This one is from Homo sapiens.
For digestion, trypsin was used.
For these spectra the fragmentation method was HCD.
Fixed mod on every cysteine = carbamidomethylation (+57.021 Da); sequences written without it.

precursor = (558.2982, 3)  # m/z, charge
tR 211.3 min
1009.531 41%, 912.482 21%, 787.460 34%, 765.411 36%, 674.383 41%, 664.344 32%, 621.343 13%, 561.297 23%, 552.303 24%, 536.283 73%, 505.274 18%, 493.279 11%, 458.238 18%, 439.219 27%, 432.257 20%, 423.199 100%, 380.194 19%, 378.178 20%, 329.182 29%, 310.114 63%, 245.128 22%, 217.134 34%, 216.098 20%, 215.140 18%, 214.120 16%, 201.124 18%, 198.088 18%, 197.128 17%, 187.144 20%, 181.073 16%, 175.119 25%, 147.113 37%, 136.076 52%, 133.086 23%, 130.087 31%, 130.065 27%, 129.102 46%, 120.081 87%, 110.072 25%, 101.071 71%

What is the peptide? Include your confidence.
(carb)-HELLQPFNVLYEK
Confidence in the match: almost certain, 99%

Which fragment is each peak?
Q immonium 101.07
H immonium 110.07
F immonium 120.08
y1-H2O 129.10
y1-NH3 130.09
Y immonium 136.08
y1 147.11
b1 181.07
internal-NV 214.12
internal-PF-CO 217.13
internal-PF 245.13
b2 310.11
b3 423.20
y3 439.22
internal-PFNV 458.24
y8 2+ 505.27
b4 536.28
y4 552.30
b5 664.34
y6 765.41
y7 912.48
y8 1009.53

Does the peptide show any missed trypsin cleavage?
Count: 0.

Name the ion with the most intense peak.
m/z 423.199 represents b3, namely the first 3 residues (HEL), charge 1+.

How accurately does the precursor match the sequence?
Since the calculated m/z is 558.2946, the error works out to +6.4 ppm.